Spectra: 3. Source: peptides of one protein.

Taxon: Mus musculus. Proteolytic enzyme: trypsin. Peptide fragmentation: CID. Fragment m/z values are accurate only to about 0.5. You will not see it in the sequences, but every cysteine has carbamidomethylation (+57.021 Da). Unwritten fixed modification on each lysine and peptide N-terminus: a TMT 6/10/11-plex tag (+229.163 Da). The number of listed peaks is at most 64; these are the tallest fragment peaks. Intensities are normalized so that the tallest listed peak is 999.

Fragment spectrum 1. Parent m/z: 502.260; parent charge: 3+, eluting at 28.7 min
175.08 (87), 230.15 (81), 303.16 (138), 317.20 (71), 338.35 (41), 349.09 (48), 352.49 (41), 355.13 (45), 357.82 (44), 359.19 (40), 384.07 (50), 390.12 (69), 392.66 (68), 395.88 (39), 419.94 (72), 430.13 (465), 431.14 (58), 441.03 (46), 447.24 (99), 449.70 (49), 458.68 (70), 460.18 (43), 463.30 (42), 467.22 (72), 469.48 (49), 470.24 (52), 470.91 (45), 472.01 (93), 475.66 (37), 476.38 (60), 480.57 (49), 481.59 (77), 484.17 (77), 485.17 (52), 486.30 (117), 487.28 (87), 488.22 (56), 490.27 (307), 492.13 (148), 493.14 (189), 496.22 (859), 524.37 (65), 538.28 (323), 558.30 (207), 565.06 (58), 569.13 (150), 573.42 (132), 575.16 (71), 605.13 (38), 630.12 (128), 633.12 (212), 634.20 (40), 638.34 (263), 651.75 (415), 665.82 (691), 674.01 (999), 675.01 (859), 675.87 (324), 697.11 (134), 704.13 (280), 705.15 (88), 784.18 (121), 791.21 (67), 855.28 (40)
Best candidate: CGWASQRPSAR
Probability: 99%
Assignments: {"y1": 175.08, "y6^2+": 357.82, "b1": 390.12, "y4": 430.13, "y4 13C": 431.14, "b2": 447.24, "b6^2+": 460.18, "precursor-18^3+": 496.22, "b7^2+": 538.28, "y10^2+": 558.30, "a3": 605.13, "b9^2+": 630.12, "b3": 633.12, "b3 13C": 634.20, "b10^2+": 665.82, "b4": 704.13, "b4 13C": 705.15, "b5": 791.21}

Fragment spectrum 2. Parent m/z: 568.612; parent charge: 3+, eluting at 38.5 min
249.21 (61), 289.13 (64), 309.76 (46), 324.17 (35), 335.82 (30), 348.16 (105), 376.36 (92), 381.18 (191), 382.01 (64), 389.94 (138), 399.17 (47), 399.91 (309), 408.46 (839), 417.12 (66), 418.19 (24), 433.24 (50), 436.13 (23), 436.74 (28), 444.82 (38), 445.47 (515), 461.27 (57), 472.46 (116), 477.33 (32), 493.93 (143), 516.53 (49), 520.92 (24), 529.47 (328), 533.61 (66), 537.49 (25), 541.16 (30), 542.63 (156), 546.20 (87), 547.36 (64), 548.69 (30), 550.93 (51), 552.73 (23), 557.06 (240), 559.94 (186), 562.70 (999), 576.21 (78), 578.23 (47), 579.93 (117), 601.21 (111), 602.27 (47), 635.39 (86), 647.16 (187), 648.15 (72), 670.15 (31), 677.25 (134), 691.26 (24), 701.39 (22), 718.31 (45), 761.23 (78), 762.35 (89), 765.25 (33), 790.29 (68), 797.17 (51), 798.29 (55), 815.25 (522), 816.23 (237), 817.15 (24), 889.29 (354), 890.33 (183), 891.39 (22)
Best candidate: LEECQPATENQR
Probability: 99%
Assignments: {"b4^2+": 381.18, "y7^2+": 408.46, "y3": 417.12, "y3 13C": 418.19, "y8^2+": 472.46, "b6^2+": 493.93, "b7^2+": 529.47, "y4": 546.20, "precursor-18^3+": 562.70, "b8^2+": 579.93, "b3": 601.21, "b3 13C": 602.27, "b9-18^2+": 635.39, "y5": 647.16, "y5 13C": 648.15, "y6": 718.31, "b4": 761.23, "b11^2+": 765.25, "y7": 815.25, "y7 13C": 816.23, "b5": 889.29, "b5 13C": 890.33}

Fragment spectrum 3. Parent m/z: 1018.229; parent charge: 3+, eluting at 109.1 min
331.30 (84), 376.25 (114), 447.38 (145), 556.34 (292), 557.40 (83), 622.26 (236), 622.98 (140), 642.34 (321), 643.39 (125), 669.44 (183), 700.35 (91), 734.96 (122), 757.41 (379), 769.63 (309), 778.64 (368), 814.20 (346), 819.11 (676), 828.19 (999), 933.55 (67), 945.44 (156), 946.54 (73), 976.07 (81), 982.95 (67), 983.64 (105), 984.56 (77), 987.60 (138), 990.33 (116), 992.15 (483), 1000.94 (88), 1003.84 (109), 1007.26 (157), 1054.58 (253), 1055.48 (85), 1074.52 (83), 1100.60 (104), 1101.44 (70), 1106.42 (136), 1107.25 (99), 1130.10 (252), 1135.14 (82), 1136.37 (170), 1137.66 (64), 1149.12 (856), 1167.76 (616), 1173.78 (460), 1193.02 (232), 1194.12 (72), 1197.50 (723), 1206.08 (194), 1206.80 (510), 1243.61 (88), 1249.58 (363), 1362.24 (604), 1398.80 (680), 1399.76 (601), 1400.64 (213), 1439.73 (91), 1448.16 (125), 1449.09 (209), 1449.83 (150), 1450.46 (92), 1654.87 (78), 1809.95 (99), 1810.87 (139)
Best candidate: TPVDDKEPQSVPNIEYLLPNIGR
Probability: 99%
Assignments: {"b1": 331.30, "y5": 556.34, "y5 13C": 557.40, "b7^2+": 622.26, "b4": 642.34, "b4 13C": 643.39, "y6": 669.44, "y12^2+": 700.35, "b9^2+": 734.96, "b5": 757.41, "b10^2+": 778.64, "b11-18^2+": 819.11, "b11^2+": 828.19, "b13^2+": 933.55, "y8": 945.44, "y8 13C": 946.54, "b14^2+": 990.33, "b15^2+": 1054.58, "y9": 1074.52, "b16^2+": 1136.37, "y18^2+": 1149.12, "b17^2+": 1193.02, "y19^2+": 1206.08, "b7": 1243.61, "b18^2+": 1249.58, "y12": 1398.80, "y12 13C": 1399.76, "b22^2+": 1439.73, "b11": 1654.87, "y16": 1809.95}

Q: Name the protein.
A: Rho GTPase-activating protein 23 (Arhgap23, Q69ZH9).

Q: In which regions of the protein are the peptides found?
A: CGWASQRPSAR (378-388), LEECQPATENQR (903-914), TPVDDKEPQSVPNIEYLLPNIGR (1103-1125).

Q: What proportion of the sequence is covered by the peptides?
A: Sequence coverage is 3% (46 of 1483 residues).